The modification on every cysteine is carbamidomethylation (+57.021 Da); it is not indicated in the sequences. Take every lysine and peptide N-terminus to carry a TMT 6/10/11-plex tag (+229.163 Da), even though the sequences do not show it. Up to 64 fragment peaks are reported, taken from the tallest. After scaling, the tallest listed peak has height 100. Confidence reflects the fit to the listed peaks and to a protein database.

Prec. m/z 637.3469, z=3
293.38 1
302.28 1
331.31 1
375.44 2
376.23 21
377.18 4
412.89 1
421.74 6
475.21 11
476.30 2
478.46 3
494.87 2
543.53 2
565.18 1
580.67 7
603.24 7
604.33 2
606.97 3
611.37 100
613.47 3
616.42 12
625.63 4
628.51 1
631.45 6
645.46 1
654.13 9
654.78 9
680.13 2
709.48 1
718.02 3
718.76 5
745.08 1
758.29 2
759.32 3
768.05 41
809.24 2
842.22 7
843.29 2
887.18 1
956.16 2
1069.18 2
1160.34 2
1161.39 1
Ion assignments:
- 376.23: y1
- 475.21: y2
- 603.24: y3
- 580.67: b9 2+
- 654.13: b10 2+
- 768.05: b12 2+
- 631.45: precursor-H2O 3+
- 377.18: y1 iso1
- 476.30: y2 iso1
- 604.33: y3 iso1
Best match: TPTTQETDGFQVK
Estimated confidence: highly likely, 90%
PTMs: only the fixed ones | Error: -0.5 ppm | Bond coverage: 4 of 12 | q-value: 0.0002 | Taxon: Mus musculus | Measured neutral mass: 1909.019 Da

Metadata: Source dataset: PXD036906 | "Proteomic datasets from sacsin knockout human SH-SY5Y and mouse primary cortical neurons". Sample origin: Mus musculus. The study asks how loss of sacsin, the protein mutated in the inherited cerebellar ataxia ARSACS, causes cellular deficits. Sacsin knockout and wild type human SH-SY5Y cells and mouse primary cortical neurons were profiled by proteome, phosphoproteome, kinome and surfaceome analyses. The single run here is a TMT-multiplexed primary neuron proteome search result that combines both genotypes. Protease for the digest: trypsin. Fragmentation by CID. MS2 resolution: low (0.5 m/z tolerance).